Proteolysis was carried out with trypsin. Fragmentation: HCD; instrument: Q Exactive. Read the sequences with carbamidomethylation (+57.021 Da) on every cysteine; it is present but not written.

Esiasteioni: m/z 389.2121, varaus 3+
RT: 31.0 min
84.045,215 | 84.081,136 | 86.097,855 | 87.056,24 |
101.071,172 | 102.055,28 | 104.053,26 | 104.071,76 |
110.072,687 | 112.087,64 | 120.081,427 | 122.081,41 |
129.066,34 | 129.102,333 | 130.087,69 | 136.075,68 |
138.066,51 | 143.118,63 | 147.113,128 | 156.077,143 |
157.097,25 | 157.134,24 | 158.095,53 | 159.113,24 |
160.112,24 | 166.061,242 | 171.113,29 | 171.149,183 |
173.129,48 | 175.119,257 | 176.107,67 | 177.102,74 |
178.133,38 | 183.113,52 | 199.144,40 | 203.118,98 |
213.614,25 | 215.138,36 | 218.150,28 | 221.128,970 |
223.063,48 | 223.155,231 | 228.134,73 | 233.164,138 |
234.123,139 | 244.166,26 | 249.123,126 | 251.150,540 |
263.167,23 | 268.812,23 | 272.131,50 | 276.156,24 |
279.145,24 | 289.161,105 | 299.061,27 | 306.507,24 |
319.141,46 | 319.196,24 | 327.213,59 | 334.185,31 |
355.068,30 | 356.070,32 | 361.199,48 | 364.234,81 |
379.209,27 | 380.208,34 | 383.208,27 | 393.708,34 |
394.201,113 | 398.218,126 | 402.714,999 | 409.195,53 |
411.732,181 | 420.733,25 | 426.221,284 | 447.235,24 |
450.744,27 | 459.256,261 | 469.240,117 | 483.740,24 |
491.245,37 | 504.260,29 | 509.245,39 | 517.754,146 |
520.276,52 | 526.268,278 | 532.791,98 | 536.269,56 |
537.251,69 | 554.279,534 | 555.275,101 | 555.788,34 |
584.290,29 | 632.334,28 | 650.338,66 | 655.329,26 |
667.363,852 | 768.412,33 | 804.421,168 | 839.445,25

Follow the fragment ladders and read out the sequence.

Given a precursor m/z of 389.2121 and a charge of 3+, the neutral mass equals 1164.614 Da.

y ions: C-terminus first, starting mass water plus a proton (19.018):
y1 175.119: +156.101 = R
y2 289.161: +114.042 = N
y3 426.221: +137.060 = H
y4 554.279: +128.058 = Q
y5 667.363: +113.084 = L/I
y6 804.421: +137.058 = H
From the end of the y ladder to the whole peptide (MH+): 361.20 = a gap, left open

So far the sequence reads <361.20>HLQHNR, with masses in place of the unread parts. L = Leu or Ile.

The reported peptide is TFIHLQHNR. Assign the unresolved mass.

The gap of 361.20 is TFI, calculated 361.200.
Calculated mass 1164.615 Da; observed 1164.614 Da.

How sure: firm, 99%
Labelled peaks: imm(Q-17) (84.045), imm(L/I) (86.097), imm(N) (87.056), imm(Q) (101.071), imm(H) (110.072), imm(R-17) (112.087), imm(F) (120.081), y1-17 (158.095), y1 (175.119), y3(2+) (213.614), a2 (221.128), int. IH-28 (223.155), b2 (249.123), int. IH (251.150), y6(3+) (268.812), y2 (289.161), y7(3+) (306.507), y5(2+) (334.185), int. IHL (364.234), int. HLQ (379.209), p-18(3+) (383.208), y6-17(2+) (394.201), int. FIH (398.218), y6(2+) (402.714), y3-17 (409.195), y3 (426.221), y7-17(2+) (450.744), y7(2+) (459.256), y8(2+) (532.791), y4-18 (536.269), y4-17 (537.251), y4 (554.279), y5-17 (650.338), y5 (667.363), y6 (804.421)